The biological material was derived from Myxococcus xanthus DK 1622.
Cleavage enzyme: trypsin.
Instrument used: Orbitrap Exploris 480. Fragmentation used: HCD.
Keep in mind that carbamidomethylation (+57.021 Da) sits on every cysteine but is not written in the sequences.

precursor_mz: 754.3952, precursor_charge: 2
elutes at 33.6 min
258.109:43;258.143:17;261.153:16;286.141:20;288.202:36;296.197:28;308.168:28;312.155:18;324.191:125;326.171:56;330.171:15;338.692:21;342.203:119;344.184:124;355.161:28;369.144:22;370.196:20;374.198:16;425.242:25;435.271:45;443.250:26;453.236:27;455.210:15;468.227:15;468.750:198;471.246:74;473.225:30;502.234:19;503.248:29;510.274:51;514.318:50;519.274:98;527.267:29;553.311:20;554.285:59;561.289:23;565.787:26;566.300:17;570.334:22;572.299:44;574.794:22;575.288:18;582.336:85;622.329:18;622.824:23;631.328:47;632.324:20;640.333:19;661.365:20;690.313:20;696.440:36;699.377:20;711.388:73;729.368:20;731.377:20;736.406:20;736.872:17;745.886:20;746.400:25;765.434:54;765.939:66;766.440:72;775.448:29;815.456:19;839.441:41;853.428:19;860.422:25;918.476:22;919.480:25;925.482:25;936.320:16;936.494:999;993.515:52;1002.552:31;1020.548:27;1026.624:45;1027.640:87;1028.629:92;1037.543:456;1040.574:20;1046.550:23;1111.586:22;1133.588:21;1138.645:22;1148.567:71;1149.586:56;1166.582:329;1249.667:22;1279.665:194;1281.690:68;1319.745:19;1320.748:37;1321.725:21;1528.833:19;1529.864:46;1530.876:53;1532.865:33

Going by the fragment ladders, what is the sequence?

Converting the precursor at m/z 754.3952 (2+) to neutral mass gives 1506.776 Da.

The y ions, taken from the C-terminus, build up from water plus a proton (19.018):
y2 288.202: +269.184 = a gap that fits L/I + R (order open)
y3 435.271: +147.069 = F
y4 582.336: +147.065 = F
y5 711.388: +129.052 = E
y6 839.441: +128.053 = Q
y7 936.494: +97.053 = P
y8 1037.543: +101.049 = T
y9 1166.582: +129.039 = E
y10 1279.665: +113.083 = L/I
Delta (MH+ - last y): 228.12 = a gap that fits D + L/I, or E + V (order open)

b series, read from the N-terminus, starting from a proton (1.007):
b? 342.203: +341.196 = a gap, not read here
b? 471.246: +129.043 = E
b? 572.299: +101.053 = T

These steps get as far as [228.12 Da]LETPQEFF[269.184 Da], leaving the gaps open. Mass does not tell L from I, so L stands for either.

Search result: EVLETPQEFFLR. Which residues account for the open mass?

Gap 228.12 -> EV (228.111)
Gap 269.184 -> LR (269.185)
Whole peptide: calculated 1506.772 Da, measured 1506.776.

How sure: 99%
Peak assignments: 258.109 [internal QE], 288.202 [y2], 324.191 [b3-H2O], 326.171 [internal LET-H2O], 342.203 [b3], 344.184 [internal LET], 355.161 [internal PQE], 435.271 [y3], 443.250 [a4], 453.236 [b4-H2O], 468.750 [y7(2+)], 471.246 [b4], 510.274 [y8-H2O(2+)], 519.274 [y8(2+)], 554.285 [b5-H2O], 572.299 [b5], 574.794 [y9-H2O(2+)], 575.288 [y9-NH3(2+)], 582.336 [y4], 631.328 [y10-H2O(2+)], 640.333 [y10(2+)], 711.388 [y5], 745.886 [prec-NH3(2+)], 839.441 [y6], 918.476 [y7-H2O], 919.480 [y7-H2O iso1], 936.494 [y7], 1037.543 [y8], 1148.567 [y9-H2O], 1166.582 [y9], 1279.665 [y10]